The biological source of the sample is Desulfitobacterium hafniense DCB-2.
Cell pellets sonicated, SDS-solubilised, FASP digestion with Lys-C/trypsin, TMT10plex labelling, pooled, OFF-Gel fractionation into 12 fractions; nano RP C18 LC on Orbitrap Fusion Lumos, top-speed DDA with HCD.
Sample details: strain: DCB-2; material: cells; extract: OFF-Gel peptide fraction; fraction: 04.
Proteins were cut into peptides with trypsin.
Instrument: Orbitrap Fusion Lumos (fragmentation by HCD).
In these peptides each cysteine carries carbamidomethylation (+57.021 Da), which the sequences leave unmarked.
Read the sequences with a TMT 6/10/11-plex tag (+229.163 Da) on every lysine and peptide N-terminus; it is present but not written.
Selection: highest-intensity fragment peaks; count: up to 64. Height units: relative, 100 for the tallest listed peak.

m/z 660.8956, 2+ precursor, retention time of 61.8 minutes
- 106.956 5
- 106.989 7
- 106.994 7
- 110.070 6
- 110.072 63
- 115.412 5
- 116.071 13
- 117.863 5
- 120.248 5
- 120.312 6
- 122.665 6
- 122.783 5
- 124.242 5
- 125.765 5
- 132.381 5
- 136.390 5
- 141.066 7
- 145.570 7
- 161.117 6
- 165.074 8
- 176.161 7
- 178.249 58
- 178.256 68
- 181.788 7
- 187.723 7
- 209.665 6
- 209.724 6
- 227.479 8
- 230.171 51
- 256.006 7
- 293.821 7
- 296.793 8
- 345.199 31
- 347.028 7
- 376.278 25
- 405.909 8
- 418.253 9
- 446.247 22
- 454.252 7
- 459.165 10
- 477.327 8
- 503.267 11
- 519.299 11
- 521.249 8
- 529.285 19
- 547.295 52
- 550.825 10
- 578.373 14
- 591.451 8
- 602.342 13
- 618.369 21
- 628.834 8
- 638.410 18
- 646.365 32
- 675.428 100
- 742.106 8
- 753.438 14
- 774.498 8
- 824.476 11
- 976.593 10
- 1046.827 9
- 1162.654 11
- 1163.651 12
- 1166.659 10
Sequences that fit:
1) N[Deamidated]TTVPTTK (confidence 99%)
Modifications: deamidation on N1
Molecular formula: C52[13C]8H103N11[15N]2O19
Calculated mass: 1319.7702 Da
Error: +4.9 ppm
Matched intensity: 43%
Protein: Chaperone protein DnaK (dnaK, B8FUN4)
Residues: 386-393
Taxon: Desulfitobacterium hafniense
Neutral mass: 1319.777 Da
Ions assigned: 376.278 is y1, 477.327 is y2, 578.373 is y3, 675.428 is y4, 774.498 is y5, 976.593 is y7, 345.199 is b1, 446.247 is b2, 547.295 is b3, 646.365 is b4, 529.285 is b3-H2O, 418.253 is a2, 519.299 is a3, 618.369 is a4, 230.171 is cleaved tag